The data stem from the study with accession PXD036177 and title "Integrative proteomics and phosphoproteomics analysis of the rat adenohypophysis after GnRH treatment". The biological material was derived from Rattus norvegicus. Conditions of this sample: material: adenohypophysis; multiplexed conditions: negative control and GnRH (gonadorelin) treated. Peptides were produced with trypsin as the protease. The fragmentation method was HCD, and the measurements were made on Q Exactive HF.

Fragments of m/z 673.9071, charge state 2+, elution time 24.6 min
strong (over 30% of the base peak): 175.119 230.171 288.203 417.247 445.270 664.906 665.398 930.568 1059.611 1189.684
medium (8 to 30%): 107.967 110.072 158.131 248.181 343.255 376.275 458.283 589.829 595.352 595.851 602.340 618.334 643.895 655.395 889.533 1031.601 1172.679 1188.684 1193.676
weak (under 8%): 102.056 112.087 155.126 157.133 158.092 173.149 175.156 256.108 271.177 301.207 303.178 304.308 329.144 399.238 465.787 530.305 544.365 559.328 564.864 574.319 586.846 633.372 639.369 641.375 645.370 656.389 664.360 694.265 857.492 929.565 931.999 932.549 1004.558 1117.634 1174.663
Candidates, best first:
1. [TMT6plex]-LDK[TMT6plex]DEIR 0.85
Elemental formula: C53[13C]8H105N13[15N]2O18; Calculated monoisotopic mass: 1345.7971 Da; Mass error: +1.9 ppm; Share of listed intensity explained: 59%; Bonds covered: 5 of 6; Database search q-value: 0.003; Residues the ladder does not order: K3-D4
Annotation:
- 102.06: immonium E
- 112.09: immonium R-NH3
- 158.09: y1-NH3
- 175.12: y1
- 230.17: whole tag
- 271.18: y2-NH3
- 288.20: y2
- 343.26: b1
- 399.24: y3-H2O
- 417.25: y3
- 445.27: y5^2
- 458.28: b2
- 465.79: b4^2
- 530.31: b5^2
- 586.85: b6^2
- 664.91: precursor-H2O^2
- 665.40: precursor-NH3^2
- 889.53: y5
- 930.57: b4
- 1004.56: y6
- 1059.61: b5